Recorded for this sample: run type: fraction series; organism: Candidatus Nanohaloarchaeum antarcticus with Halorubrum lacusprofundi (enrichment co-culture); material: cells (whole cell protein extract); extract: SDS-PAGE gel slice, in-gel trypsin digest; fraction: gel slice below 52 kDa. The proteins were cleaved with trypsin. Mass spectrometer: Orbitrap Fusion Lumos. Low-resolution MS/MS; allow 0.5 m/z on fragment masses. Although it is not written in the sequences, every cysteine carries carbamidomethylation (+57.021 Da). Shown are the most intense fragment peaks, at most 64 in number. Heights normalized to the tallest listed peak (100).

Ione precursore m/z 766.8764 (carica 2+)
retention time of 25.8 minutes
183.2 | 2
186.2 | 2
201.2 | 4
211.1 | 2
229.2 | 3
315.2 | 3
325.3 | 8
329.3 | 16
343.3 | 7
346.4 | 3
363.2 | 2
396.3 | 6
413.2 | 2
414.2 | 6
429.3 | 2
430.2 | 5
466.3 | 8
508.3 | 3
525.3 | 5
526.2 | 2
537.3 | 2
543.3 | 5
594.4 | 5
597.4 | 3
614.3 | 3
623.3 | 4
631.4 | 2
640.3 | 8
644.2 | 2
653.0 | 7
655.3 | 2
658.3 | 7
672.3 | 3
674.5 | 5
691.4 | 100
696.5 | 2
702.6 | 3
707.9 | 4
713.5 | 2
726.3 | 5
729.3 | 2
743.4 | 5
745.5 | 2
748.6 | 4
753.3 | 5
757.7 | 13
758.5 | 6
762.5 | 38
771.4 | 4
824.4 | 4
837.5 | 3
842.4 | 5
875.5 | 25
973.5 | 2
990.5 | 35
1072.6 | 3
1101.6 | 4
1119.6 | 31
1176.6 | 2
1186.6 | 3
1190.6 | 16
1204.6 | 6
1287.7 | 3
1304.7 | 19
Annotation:
| m/z | ion |
|---|---|
| 329.3 | y(3)+ |
| 466.3 | y(4)+ |
| 537.3 | y(5)+ |
| 594.4 | y(6)+ |
| 691.4 | y(7)+ |
| 346.4 | y(7)++ |
| 762.5 | y(8)+ |
| 875.5 | y(9)+ |
| 990.5 | y(10)+ |
| 1119.6 | y(11)+ |
| 1190.6 | y(12)+ |
| 1304.7 | y(13)+ |
| 653.0 | y(13)++ |
| 702.6 | y(14)++ |
| 229.2 | b(2)+ |
| 343.3 | b(3)+ |
| 414.2 | b(4)+ |
| 543.3 | b(5)+ |
| 658.3 | b(6)+ |
| 771.4 | b(7)+ |
| 842.4 | b(8)+ |
| 1204.6 | b(12)+ |
| 674.5 | y(7)-NH3+ |
| 745.5 | y(8)-NH3+ |
| 973.5 | y(10)-NH3+ |
| 1101.6 | y(11)-H2O+ |
| 1287.7 | y(13)-NH3+ |
| 211.1 | b(2)-H2O+ |
| 325.3 | b(3)-H2O+ |
| 396.3 | b(4)-H2O+ |
| 525.3 | b(5)-H2O+ |
| 640.3 | b(6)-H2O+ |
| 753.3 | b(7)-H2O+ |
| 824.4 | b(8)-H2O+ |
| 1186.6 | b(12)-H2O+ |
| 201.2 | a(2)+ |
| 315.2 | a(3)+ |
| 743.4 | a(7)+ |
| 1176.6 | a(12)+ |
| 757.7 | prec-H2O++ |
Interpretation: EVNAEDLAPGAHPGR
Confidence: confident
Modifications: none
Elemental formula: C64H101N21O23
Calculated mass: 1531.7379 Da
Explained intensity: 86%
Bond coverage: 12 of 14
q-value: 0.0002
Precursor neutral mass: 1531.738 Da